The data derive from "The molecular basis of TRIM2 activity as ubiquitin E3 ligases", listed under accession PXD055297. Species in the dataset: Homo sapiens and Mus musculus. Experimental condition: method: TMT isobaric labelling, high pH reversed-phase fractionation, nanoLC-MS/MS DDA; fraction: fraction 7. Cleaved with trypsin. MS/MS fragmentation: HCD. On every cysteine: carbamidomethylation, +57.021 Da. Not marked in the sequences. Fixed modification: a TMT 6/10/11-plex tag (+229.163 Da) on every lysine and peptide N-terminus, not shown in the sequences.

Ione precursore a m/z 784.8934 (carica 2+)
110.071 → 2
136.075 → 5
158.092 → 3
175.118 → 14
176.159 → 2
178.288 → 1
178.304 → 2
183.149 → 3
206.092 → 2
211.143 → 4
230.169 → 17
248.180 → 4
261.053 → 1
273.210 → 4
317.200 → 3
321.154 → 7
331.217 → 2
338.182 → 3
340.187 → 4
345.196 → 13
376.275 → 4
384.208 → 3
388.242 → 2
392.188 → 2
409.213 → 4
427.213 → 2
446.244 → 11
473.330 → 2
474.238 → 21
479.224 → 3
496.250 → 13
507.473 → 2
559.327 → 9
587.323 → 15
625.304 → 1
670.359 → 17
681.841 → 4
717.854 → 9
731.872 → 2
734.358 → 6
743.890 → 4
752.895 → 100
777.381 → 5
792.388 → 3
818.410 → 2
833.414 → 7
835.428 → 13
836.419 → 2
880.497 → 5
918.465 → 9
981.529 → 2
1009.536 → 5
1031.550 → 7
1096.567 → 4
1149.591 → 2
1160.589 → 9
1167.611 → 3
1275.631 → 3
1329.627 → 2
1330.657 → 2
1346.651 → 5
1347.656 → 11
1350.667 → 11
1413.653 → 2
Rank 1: DELM(+15.99)PLESAYR (confidence 99%)
Calculated mass: 1567.7755 Da | Precursor error: -2.1 ppm | Cleavages seen: 7 of 10
Peak assignments: 752.895 (prec-CH4SO++), 474.238 (b2+), 670.359 (b4-CH4SO+), 230.169 (tag ion), 587.323 (b3+), 175.118 (y1+), 496.250 (y4+), 835.428 (y7+), 345.196 (b1+), 446.244 (a2+), 1160.589 (y10-CH4SO+), 559.327 (a3+), 918.465 (y8-CH4SO+), 1031.550 (y9-CH4SO+), 321.154 (y2-NH3+), 734.358 (b4+), 1009.536 (b7-CH4SO+), 880.497 (b6-CH4SO+), 136.075 (imm Y), 340.187 (int(PLE)), 1096.567 (b8-CH4SO+), 1167.611 (b9-CH4SO+), 317.200 (a1+), 158.092 (y1-NH3+), 479.224 (y4-NH3+), 338.182 (y2+), 818.410 (y7-NH3+), 392.188 (y3-NH3+)